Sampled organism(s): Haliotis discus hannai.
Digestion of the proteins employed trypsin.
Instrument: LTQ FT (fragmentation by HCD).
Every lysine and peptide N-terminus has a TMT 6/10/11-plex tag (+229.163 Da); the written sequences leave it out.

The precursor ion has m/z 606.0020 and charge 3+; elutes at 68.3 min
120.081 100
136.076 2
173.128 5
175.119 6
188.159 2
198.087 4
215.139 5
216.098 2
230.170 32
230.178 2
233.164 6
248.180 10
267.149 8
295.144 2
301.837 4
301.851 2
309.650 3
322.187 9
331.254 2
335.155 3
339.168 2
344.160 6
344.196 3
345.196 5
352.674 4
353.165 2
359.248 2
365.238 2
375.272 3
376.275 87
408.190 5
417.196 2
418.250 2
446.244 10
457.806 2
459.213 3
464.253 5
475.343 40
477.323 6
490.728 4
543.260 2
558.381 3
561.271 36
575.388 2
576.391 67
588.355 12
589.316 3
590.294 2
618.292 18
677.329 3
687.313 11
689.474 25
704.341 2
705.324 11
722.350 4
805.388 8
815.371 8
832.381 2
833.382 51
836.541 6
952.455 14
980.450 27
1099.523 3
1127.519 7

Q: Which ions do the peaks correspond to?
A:
- 376.275: y1 +K
- 475.343: y2 +V
- 576.391: y3 +T
- 689.474: y4 +I
- 836.541: y5 +F
- 345.196: b1 +D
- 446.244: b2 +T
- 561.271: b3 +N[+0.9840]
- 618.292: b4 +G
- 705.324: b5 +S
- 833.382: b6 +Q
- 980.450: b7 +F
- 1127.519: b8 +F
- 359.248: y1-NH3
- 558.381: y3-H2O
- 543.260: b3-H2O
- 687.313: b5-H2O
- 815.371: b6-H2O
- 418.250: a2
- 590.294: a4
- 677.329: a5
- 805.388: a6
- 952.455: a7
- 1099.523: a8
- 198.087: internal SQ-H2O
- 215.139: internal IT
- 216.098: internal SQ
- 267.149: internal FF-CO
- 295.144: internal FF
- 120.081: imm. F
- 230.170: tag ion

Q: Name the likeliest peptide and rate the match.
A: DTN[+0.9840]GSQFFITVK
Certainty: high, 99%

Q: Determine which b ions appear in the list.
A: b1, b2, b3, b4, b5, b6, b7 and b8.

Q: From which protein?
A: Peptidyl-prolyl cis-trans isomerase (PPIB, A0A0H4Q136), residues 135 to 146.